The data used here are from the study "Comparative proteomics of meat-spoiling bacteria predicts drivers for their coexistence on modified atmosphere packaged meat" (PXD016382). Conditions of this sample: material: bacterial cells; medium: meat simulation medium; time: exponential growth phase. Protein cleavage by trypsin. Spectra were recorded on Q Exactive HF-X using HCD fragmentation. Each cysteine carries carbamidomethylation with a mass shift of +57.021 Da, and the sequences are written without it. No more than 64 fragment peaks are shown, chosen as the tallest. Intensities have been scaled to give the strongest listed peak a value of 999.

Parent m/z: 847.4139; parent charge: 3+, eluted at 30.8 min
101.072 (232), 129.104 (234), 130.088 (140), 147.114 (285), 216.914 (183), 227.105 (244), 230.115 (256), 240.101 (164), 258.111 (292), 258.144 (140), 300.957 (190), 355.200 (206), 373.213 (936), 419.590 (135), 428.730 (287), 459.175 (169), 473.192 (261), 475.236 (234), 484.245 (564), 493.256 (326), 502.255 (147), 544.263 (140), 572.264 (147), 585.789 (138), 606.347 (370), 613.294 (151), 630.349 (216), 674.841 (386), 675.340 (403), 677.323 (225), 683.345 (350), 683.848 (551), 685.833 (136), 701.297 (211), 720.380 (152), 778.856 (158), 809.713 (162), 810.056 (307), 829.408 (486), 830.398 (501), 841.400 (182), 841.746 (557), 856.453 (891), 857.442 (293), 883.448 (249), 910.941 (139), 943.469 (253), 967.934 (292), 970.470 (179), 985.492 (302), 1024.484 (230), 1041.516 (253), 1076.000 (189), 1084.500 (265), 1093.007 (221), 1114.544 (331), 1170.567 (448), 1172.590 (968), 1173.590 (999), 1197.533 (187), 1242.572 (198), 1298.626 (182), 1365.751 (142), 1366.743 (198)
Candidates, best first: {"IGGQHLNYSAEQQEEPEKEPEK": "firm, 99%"}
Intensity explained: 60%
Measured neutral mass: 2539.220 Da
Identified fragments:
- 147.114: y1
- 373.213: y3
- 502.255: y4
- 630.349: y5
- 856.453: y7
- 428.730: y7^2
- 985.492: y8
- 1114.544: y9
- 1242.572: y10
- 685.833: y11^2
- 967.934: y16^2
- 1024.484: y17^2
- 1093.007: y18^2
- 809.713: y21^3
- 493.256: b5
- 606.347: b6
- 720.380: b7
- 883.448: b8
- 970.470: b9
- 1041.516: b10
- 1170.567: b11
- 585.789: b11^2
- 1298.626: b12
- 1084.500: b19^2
- 1197.533: b21^2
- 129.104: y1-18
- 130.088: y1-17
- 258.144: y2-18
- 355.200: y3-18
- 484.245: y4-18
- 613.294: y10-17^2
- 677.323: y11-17^2
- 475.236: b5-18
- 1076.000: b19-17^2
- 841.400: precursor-18^3
- 841.746: precursor-17^3
- 227.105: int EP
- 230.115: int EQ-28
- 240.101: int EQ-18
- 258.111: int EQ
- 101.072: Q immonium